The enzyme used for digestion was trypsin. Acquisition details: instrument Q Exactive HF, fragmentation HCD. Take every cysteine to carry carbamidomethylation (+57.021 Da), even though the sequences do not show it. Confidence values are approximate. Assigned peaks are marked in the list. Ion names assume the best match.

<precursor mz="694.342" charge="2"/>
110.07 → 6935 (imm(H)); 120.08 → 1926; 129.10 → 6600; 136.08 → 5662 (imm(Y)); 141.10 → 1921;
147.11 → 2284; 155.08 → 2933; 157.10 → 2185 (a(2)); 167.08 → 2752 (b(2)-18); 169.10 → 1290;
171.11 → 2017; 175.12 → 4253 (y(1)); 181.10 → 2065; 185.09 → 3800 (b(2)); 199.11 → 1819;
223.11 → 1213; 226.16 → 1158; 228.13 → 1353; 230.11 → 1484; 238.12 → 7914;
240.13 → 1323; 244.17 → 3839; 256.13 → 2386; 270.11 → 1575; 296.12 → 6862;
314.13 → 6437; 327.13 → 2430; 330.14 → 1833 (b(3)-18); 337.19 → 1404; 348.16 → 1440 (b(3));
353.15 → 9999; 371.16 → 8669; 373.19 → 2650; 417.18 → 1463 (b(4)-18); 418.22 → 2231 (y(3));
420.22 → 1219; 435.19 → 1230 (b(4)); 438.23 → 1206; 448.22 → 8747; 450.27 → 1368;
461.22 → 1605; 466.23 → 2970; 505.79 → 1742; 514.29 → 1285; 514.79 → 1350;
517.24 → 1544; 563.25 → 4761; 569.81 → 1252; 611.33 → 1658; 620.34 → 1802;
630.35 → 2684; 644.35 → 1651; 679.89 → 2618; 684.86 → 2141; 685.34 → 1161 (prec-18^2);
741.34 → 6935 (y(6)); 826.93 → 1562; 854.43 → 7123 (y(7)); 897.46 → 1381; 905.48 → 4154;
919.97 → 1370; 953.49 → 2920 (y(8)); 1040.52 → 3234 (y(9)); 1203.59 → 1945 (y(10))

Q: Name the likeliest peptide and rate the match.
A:
1) PSYSVLGHEGWR | 0.99

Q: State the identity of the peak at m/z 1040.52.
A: The annotation at m/z 1040.52 is y(9), which stands for the last 9 residues (SVLGHEGWR), charge 1+.